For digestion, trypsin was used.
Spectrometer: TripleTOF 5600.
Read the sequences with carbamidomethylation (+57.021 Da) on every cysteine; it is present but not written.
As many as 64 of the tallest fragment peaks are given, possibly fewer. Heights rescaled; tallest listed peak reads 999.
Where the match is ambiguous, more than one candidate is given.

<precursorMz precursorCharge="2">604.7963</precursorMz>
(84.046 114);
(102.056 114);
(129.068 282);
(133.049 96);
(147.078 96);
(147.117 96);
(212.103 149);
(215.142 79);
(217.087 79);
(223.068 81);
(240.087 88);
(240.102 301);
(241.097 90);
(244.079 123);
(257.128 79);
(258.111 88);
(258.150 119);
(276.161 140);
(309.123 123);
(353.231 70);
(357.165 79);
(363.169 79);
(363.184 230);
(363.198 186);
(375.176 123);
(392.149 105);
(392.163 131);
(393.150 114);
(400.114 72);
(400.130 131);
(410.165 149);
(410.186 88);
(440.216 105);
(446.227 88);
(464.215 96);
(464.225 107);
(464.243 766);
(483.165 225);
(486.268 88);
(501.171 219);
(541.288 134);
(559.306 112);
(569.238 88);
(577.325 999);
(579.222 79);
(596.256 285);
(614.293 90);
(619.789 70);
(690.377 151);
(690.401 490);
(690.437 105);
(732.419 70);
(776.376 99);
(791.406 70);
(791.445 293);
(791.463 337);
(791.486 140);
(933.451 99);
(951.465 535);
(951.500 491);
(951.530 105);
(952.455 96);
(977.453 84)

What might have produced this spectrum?
  EQCTLLTSEK - 99%

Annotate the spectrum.
| m/z | ion |
|---|---|
| 84.046 | Imm-E-H2O |
| 102.056 | a(1) |
| 147.117 | y(1) |
| 215.142 | int TL |
| 240.102 | b(2)-H2O |
| 258.111 | b(2) |
| 258.150 | y(2)-H2O |
| 276.161 | y(2) |
| 363.184 | y(3) |
| 375.176 | int CTL |
| 400.130 | b(3)-H2O |
| 446.227 | y(4)-H2O |
| 464.243 | y(4) |
| 501.171 | b(4)-H2O |
| 559.306 | y(5)-H2O |
| 577.325 | y(5) |
| 690.401 | y(6) |
| 791.445 | y(7) |
| 933.451 | b(8) |
| 951.465 | y(8) |